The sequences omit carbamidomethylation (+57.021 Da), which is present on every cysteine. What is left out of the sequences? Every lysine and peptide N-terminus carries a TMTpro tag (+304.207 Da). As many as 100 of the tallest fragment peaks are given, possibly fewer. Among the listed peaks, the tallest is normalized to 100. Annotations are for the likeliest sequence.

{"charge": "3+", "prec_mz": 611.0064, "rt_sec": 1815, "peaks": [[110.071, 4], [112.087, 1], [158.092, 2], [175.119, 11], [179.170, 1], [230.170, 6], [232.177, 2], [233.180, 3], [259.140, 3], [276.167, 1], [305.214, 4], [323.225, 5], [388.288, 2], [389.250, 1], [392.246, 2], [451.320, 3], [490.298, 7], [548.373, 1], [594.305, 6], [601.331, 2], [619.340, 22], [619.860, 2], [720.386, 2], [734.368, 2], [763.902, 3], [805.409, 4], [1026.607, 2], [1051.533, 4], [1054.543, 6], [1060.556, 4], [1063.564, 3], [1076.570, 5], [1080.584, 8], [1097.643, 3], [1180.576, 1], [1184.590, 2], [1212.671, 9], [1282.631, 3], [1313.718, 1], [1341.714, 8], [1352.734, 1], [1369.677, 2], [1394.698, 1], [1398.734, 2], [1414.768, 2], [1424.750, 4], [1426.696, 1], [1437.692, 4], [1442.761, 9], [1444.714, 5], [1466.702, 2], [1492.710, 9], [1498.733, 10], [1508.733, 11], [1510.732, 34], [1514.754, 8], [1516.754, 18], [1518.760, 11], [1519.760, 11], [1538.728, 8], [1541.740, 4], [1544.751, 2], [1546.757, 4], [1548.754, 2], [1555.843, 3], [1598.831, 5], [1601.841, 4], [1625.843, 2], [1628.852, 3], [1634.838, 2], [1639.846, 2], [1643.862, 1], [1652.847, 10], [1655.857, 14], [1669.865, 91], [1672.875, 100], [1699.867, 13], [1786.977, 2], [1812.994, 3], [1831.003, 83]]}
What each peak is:
175.119,y1 +R
276.167,y2 +T
389.250,y3 +L
490.298,y4 +T
619.340,y5 +E
734.368,y6 +D
805.409,y7 +A
1352.734,y9 +DK
720.386,y10(2+) +S
392.246,b1 +S
594.305,b3 +SD
1026.607,b4 +K
1097.643,b5 +A
1212.671,b6 +D
1341.714,b7 +E
1442.761,b8 +T
1555.843,b9 +L
158.092,y1-17
259.140,y2-17
601.331,y5-18
1424.750,b8-18
1313.718,a7
1414.768,a8
1831.003,precursor
112.087,R-17 immonium
305.214,tag ion
What it could be:
1. SSDKADETLTR (confidence 99%)
Modified residues: only the fixed ones
Chemical formula: C64[13C]14H133N17[15N]4O28
Matched intensity: 29%
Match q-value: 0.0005
Protein: RNA helicase (Ddx50, D3ZG48)
Residues: 119-129

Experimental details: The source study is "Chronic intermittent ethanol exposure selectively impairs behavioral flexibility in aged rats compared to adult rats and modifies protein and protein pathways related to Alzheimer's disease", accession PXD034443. Species: Rattus norvegicus. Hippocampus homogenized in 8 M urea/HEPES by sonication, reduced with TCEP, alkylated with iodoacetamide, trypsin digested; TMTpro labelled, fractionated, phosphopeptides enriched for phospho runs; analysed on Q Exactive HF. Experimental condition: material: hippocampus; time: aged (70 weeks old at start); tmt mix: ethanol gavage and water gavage rats; fraction: 19. The digestion used trypsin. What were the spectra measured on? Q Exactive HF.